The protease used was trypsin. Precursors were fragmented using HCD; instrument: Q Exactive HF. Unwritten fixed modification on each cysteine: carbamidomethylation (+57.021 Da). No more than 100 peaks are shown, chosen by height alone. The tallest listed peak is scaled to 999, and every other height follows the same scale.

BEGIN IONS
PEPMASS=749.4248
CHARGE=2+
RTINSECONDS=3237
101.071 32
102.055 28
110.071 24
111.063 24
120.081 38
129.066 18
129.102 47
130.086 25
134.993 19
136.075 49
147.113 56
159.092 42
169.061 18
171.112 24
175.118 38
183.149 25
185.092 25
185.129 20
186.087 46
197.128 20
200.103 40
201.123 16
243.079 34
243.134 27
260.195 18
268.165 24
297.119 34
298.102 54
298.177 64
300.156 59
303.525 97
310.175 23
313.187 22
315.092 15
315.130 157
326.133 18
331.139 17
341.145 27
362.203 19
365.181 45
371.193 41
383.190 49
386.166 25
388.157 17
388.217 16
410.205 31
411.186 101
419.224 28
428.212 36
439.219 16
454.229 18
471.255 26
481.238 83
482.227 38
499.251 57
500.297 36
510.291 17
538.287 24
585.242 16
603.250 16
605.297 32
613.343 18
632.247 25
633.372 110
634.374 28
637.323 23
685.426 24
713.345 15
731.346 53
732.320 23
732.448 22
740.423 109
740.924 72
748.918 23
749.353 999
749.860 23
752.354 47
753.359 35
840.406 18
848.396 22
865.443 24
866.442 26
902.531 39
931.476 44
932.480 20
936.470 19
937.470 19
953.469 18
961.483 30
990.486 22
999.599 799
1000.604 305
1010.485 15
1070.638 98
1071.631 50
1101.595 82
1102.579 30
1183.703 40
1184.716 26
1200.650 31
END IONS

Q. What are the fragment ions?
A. 175.118 [y1], 633.372 [y5], 732.448 [y6], 902.531 [y8], 999.599 [y9], 500.297 [y9++], 1070.638 [y10], 1183.703 [y11], 186.087 [b2], 315.130 [b3], 428.212 [b4], 499.251 [b5], 169.061 [b2-NH3], 297.119 [b3-H2O], 298.102 [b3-NH3], 410.205 [b4-H2O], 411.186 [b4-NH3], 481.238 [b5-H2O], 482.227 [b5-NH3], 101.071 [a1], 471.255 [a5], 740.423 [precursor-H2O++], 171.112 [int GL], 185.129 [int LA], 197.128 [int VP], 243.134 [int EL], 268.165 [int PGL], 300.156 [int GEL], 371.193 [int GELA], 102.055 [immonium E], 136.075 [immonium Y], 634.374 [y5 isotope], 740.924 [precursor-H2O++ isotope], 1000.604 [y9 isotope], 1184.716 [y11 isotope]

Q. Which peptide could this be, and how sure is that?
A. QGELAPGLVPVVYR
Reliability: near certain

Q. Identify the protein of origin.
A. Methylthioribose kinase (mtnK, A0ABT6TDK9, Cohnella hashimotonis), residues 87 to 100.